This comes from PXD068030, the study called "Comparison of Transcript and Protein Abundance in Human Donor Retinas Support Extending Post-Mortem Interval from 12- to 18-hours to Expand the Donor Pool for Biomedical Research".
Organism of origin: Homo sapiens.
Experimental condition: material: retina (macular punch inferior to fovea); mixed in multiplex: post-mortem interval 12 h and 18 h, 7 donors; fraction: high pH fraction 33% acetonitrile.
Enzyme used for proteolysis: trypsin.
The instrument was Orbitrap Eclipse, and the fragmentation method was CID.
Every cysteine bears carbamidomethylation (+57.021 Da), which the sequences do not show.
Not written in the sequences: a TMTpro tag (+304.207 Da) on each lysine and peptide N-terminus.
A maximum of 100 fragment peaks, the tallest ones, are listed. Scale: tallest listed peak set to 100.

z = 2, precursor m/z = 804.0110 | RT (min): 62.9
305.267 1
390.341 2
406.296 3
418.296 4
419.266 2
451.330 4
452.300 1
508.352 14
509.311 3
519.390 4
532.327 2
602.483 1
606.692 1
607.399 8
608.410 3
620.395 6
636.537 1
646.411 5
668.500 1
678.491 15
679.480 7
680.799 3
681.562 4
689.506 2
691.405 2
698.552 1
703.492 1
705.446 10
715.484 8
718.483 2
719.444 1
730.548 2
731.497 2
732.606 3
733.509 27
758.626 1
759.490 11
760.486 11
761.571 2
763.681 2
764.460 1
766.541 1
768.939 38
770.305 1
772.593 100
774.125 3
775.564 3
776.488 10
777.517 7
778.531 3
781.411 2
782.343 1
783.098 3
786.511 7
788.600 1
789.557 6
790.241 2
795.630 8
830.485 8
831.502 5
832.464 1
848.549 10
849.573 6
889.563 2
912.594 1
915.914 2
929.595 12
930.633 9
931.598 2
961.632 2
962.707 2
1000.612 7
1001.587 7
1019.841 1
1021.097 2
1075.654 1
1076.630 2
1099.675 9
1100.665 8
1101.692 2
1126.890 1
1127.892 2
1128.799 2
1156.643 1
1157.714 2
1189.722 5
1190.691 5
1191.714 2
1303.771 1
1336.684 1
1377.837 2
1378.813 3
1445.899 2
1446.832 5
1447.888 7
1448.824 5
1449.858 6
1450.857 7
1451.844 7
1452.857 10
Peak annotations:
b1	418.296
y1	451.330
y2	508.352
b2	532.327
y3	607.399
y3 isotope	608.410
b4	759.490
y5-NH3	760.486
y5	777.517
y5 isotope	778.531
b5	830.485
y6-NH3	831.502
y6	848.549
b6	929.595
y7	961.632
b7	1000.612
y8	1075.654
b8	1099.675
b8 isotope	1100.665
y9	1189.722
Potential peptides:
  INNIAVAVGK | firm
Elemental formula: C60[13C]14H129N15[15N]4O19
Mass error: +0.7 ppm
Intensity explained: 24%
Backbone bonds with an ion: 9 of 9
Protein match: Integral membrane protein GPR180 (GPR180, Q86V85)
Position in protein: 58-67
Order not shown by the fragments: none